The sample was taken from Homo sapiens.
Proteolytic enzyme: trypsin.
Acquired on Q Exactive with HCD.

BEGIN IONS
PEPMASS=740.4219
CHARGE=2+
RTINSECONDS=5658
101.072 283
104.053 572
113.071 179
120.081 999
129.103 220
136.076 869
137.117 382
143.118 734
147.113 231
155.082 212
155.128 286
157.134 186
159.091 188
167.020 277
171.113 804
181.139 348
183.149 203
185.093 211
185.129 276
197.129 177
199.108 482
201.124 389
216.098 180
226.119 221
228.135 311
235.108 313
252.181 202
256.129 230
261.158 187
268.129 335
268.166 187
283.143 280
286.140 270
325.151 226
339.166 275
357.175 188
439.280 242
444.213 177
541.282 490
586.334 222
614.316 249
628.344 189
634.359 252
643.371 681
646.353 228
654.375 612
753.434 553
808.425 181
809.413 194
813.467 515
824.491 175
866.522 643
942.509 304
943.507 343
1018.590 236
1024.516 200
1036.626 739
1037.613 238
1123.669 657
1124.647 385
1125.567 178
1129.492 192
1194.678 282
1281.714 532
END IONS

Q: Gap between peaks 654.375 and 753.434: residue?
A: Gap 99.059: valine (V), residue mass 99.068.

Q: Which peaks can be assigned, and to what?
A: 181.139 (y1 +R(+6)), 541.282 (y5), 654.375 (y6 +L), 753.434 (y7 +V), 866.522 (y8 +L), 1036.626 (y10 +GL), 1123.669 (y11 +S), 1194.678 (y12 +A), 1281.714 (y13 +S), 199.108 (b2 +TP), 286.140 (b3 +S), 357.175 (b4 +A), 444.213 (b5 +S), 614.316 (b7 +GL), 268.129 (b3-H2O), 339.166 (b4-H2O), 171.113 (a2), 216.098 (ASG internal), 256.129 (PSA internal), 104.053 (imm M)

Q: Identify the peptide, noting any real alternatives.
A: {"TPSASGLLVLASAMR(+6)": "confident, 99%"}

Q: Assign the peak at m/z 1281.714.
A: Peak at m/z 1281.714, assigned y13: the last 13 residues (SASGLLVLASAMR), charge 1+.

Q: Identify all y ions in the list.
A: y1, y5, y6, y7, y8, y10, y11, y12 and y13.

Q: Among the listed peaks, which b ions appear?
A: b2, b3, b4, b5 and b7.

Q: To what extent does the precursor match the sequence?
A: Error in ppm: +4.7 (calculated m/z 740.4184).